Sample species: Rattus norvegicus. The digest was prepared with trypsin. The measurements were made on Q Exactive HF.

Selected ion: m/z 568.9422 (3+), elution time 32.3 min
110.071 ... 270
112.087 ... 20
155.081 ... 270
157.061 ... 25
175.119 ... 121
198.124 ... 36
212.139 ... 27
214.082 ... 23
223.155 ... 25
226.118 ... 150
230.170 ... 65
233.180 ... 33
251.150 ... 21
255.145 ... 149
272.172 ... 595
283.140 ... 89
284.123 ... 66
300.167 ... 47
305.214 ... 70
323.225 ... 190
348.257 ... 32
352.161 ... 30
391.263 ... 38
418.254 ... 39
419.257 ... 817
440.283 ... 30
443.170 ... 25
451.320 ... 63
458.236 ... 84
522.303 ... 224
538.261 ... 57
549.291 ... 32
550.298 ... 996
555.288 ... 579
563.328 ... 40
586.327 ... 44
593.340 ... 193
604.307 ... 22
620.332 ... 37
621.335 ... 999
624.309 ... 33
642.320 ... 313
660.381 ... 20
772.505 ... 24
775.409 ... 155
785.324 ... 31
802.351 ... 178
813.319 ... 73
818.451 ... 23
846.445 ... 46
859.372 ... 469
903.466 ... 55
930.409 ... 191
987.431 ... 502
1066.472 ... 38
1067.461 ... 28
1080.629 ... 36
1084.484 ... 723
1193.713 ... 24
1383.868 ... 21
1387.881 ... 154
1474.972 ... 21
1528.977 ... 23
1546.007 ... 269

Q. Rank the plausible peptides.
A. [TMTpro]-NMAPGAGC[Carbamidomethyl]SPGEPR (firm)

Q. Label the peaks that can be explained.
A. 621.335 = b3 | 550.298 = b2 | 419.257 = b1 | 1084.484 = y11 | 272.172 = y2 | 555.288 = y5 | 987.431 = y10 | 859.372 = y8 | 642.320 = y6 | 155.081 = int. PG | 522.303 = a2 | 593.340 = a3 | 930.409 = y9 | 802.351 = y7 | 775.409 = b5 | 226.118 = int. APG | 255.145 = y2-NH3 | 175.119 = y1 | 283.140 = int. PGAG | 458.236 = y4 | 305.214 = cleaved tag | 284.123 = int. PGE | 538.261 = y5-NH3 | 903.466 = b7 | 846.445 = b6 | 391.263 = a1 | 1066.472 = y11-H2O | 624.309 = y6-H2O | 785.324 = y7-NH3 | 1067.461 = y11-NH3 | 443.170 = int. PGAGC[Carbamidomethyl] | 818.451 = a6 | 604.307 = b3-NH3 | 112.087 = immonium R-NH3

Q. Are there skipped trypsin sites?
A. No.

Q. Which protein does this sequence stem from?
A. Tankyrase 1 binding protein 1 (Tnks1bp1, D3ZF26), residues 1267 to 1280.

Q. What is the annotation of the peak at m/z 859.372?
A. The ion y8 accounts for m/z 859.372: the last 8 residues (GCSPGEPR), charge 1+.

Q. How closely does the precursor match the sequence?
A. Compared with the calculated m/z (568.9421), the error amounts to +0.2 ppm.